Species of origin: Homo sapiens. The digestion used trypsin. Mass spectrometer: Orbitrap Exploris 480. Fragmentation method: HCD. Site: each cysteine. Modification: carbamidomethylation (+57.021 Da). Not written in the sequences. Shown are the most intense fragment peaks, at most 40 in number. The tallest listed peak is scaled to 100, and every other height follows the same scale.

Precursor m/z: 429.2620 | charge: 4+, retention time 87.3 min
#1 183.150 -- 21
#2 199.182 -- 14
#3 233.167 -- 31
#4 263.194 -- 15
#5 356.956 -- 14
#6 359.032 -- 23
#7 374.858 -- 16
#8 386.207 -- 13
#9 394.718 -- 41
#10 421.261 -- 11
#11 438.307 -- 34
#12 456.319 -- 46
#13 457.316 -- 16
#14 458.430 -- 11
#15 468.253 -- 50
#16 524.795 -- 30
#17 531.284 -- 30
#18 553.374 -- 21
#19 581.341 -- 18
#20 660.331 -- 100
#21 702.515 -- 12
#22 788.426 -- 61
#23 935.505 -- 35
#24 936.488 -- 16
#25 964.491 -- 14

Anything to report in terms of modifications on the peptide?
No modifications to list.

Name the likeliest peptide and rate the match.
KILTPIIFKEENLR
Confidence: secure

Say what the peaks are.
{"y5": 660.331, "y6": 788.426, "y7(2+)": 468.253, "b4": 456.319, "y6(2+)": 394.718, "y7": 935.505, "b4-18": 438.307, "y8(2+)": 524.795, "y4": 531.284, "b5": 553.374, "y9(2+)": 581.341, "y6-17(2+)": 386.207}

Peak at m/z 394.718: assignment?
m/z 394.718 represents y6(2+), namely the last 6 residues (KEENLR), charge 2+.

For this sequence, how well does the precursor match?
Theoretical m/z = 429.2620, thus error = 0.0 ppm.